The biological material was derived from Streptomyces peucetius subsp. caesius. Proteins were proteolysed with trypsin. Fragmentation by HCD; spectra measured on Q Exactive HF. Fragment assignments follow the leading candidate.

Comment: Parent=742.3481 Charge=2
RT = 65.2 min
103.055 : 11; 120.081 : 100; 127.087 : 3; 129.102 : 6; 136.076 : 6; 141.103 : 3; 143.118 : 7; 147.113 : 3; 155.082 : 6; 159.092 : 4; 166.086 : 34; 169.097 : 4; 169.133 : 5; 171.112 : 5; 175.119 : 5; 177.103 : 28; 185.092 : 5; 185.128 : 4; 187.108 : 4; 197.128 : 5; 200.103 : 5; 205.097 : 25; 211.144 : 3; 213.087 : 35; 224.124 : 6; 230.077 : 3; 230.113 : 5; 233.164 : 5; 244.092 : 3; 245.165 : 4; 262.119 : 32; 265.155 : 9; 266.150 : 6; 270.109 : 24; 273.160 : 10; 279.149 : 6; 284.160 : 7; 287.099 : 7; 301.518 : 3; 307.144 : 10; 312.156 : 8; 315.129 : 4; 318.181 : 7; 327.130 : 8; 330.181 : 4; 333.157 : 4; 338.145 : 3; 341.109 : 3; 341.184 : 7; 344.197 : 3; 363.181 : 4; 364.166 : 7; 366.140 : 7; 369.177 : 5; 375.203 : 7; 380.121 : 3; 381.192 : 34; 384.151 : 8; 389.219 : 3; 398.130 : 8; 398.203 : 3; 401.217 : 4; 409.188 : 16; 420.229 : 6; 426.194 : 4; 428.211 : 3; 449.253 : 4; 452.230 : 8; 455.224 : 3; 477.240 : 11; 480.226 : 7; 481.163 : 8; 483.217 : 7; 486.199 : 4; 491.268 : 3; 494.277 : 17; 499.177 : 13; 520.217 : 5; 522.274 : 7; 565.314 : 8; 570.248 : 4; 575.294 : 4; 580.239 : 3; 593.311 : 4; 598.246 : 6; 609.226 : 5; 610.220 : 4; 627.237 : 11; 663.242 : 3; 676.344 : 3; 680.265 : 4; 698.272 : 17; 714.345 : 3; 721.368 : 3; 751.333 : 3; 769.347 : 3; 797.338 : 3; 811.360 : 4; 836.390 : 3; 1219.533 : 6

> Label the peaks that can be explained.
166.086 y1 +F
265.155 y2 +V
477.240 y4 +PD
205.097 b2 +GF
262.119 b3 +G
409.188 b4 +F
522.274 b5 +I
593.311 b6 +A
721.368 b7 +Q
836.390 b8 +D
1219.533 b13
575.294 b6-H2O
177.103 a2
381.192 a4
494.277 a5
565.314 a6
230.077 int. DGG
270.109 int. GPD
287.099 int. DGGG
312.156 int. PDV
315.129 int. AQD
318.181 int. GFI
327.130 int. GGPD
369.177 int. GPDV
389.219 int. GFIA
120.081 imm F

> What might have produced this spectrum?
GFGFIAQDGGGPDVF, near certain

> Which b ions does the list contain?
b2, b3, b4, b5, b6, b7, b8 and b13.

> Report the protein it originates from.
Cold-shock protein (OGH68_21120, A0ABY6ICN0), residues 14 to 28.